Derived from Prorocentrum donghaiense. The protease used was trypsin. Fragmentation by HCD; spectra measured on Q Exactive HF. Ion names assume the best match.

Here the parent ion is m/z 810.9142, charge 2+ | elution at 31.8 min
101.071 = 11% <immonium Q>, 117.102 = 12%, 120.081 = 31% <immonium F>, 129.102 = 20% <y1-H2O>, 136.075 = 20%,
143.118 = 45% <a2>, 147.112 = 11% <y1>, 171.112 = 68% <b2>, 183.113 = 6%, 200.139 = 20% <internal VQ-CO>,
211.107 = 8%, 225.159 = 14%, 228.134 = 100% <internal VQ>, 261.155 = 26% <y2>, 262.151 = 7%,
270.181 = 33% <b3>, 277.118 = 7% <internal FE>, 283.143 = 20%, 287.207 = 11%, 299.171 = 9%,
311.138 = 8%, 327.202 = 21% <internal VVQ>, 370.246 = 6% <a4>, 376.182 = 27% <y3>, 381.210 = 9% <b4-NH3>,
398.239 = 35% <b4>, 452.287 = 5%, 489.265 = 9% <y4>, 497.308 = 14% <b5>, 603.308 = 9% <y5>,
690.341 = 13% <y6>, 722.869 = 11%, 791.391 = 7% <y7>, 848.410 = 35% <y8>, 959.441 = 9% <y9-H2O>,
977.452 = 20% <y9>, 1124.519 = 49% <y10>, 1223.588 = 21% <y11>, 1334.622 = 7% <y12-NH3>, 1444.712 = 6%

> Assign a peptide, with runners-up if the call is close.
AVVQVFEGTSNIDNK
Assignment confidence: high

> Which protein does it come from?
Vacuolar proton pump subunit B (PCOR1329_LOCUS48247, A0ABN9UG30, Prorocentrum cordatum), residues 88 to 102; it is shared, with other genes numbering 1.

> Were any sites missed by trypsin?
Missed sites: 0.

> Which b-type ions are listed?
b2, b3, b4 and b5.